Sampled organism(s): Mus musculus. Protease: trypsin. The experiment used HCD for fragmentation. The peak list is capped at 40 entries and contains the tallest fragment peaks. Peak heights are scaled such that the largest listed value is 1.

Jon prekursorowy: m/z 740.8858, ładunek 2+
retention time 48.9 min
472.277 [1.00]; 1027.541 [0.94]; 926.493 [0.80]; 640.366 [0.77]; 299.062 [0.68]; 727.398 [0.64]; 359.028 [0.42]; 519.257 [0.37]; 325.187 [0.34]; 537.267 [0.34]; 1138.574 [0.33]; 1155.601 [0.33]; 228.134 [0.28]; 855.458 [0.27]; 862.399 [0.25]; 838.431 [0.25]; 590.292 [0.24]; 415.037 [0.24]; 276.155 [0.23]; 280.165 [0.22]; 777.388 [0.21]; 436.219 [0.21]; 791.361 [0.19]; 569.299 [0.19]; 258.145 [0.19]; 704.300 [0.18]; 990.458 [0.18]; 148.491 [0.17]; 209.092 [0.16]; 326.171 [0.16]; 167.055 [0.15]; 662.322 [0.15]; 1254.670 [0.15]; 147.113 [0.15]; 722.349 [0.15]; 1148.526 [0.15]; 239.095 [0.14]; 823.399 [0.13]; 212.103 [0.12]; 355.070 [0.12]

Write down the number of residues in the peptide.
The peptide is 14 residues long.

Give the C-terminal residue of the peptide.
Lysine (K)

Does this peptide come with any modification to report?
None to report.

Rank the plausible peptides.
EPVQTAQSPAPVEK (near certain, 99%)

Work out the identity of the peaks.
147.113 = y1 | 209.092 = b2-H2O | 228.134 = int. VQ | 258.145 = y2-H2O | 276.155 = y2 | 325.187 = int. PVQ | 326.171 = b3 | 436.219 = b4-H2O | 472.277 = y4 | 537.267 = b5-H2O | 569.299 = y11-H2O^2 | 640.366 = y6 | 727.398 = y7 | 823.399 = b8-H2O | 838.431 = y8-NH3 | 855.458 = y8 | 926.493 = y9 | 1027.541 = y10 | 1138.574 = y11-NH3 | 1155.601 = y11 | 1254.670 = y12

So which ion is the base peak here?
The peak at m/z 472.277 is assigned to y4, which represents the last 4 residues (PVEK), charge 1+.

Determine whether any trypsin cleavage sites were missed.
No missed sites.

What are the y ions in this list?
y1, y2, y4, y6, y7, y8, y9, y10, y11 and y12.

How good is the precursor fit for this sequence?
Referenced to the computed m/z of 740.8857, the error is +0.1 ppm.